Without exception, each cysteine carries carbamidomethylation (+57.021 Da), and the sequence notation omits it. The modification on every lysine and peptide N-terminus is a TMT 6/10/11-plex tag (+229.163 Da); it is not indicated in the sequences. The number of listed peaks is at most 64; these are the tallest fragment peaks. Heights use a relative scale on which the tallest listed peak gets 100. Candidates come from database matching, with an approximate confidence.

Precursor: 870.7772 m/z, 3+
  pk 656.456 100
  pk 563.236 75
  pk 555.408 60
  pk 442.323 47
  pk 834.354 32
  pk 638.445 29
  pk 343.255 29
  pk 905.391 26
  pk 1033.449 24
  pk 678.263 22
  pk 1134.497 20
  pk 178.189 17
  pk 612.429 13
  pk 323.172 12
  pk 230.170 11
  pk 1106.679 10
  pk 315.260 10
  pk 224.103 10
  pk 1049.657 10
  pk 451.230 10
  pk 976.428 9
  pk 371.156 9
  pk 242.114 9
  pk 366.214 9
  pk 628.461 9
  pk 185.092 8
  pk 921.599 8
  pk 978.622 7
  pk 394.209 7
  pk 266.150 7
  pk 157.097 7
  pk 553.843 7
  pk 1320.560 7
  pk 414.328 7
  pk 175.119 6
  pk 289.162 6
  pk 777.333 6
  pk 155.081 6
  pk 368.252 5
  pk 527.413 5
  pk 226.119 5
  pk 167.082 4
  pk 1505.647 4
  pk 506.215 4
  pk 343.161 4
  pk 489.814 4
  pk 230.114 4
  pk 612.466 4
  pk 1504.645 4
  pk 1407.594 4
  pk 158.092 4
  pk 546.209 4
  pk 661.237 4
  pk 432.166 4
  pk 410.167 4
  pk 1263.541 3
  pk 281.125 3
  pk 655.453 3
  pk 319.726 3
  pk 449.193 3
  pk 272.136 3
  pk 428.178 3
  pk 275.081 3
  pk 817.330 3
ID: LVLTPPAGAGPSGETGAAGVDGGCGGR
How sure: secure, 99%
Alternative assignments: none
Elemental formula: C106[13C]4H181N32[15N]O38S; Monoisotopic mass: 2609.3071 Da; Precursor error: +1.0 ppm; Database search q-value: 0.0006; Source protein: Hormone-sensitive lipase (LIPE, Q05469); Protein's organism: Homo sapiens; Stretches of unproven order: P5-A7
What each peak is: 175.119 = y1, 289.162 = y3, 449.193 = y4, 506.215 = y5, 563.236 = y6, 678.263 = y7, 777.333 = y8, 834.354 = y9, 905.391 = y10, 976.428 = y11, 1033.449 = y12, 1134.497 = y13, 1263.541 = y14, 1320.560 = y15, 1407.594 = y16, 1504.645 = y17, 343.255 = b1, 442.323 = b2, 555.408 = b3, 656.456 = b4, 921.599 = b7, 978.622 = b8, 1049.657 = b9, 1106.679 = b10, 158.092 = y1-NH3, 272.136 = y3-NH3, 432.166 = y4-NH3, 546.209 = y6-NH3, 661.237 = y7-NH3, 817.330 = y9-NH3, 638.445 = b4-H2O, 315.260 = a1, 414.328 = a2, 527.413 = a3, 628.461 = a4, 155.081 = internal-GP, 157.097 = internal-GV, 167.082 = internal-PS-H2O, 185.092 = internal-PS, 224.103 = internal-GPS-H2O, 226.119 = internal-PAG, 230.114 = internal-TGA, 242.114 = internal-GPS, 266.150 = internal-PPA, 275.081 = internal-GGC, 323.172 = internal-PPAG, 343.161 = internal-AGVD, 371.156 = internal-PSGE, 394.209 = internal-PPAGA, 451.230 = internal-PPAGAG, 230.170 = cleaved tag, 1505.647 = y17 M+1

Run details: Derived from Homo sapiens. The enzyme used for digestion was trypsin. Precursors were fragmented using HCD; instrument: Q Exactive.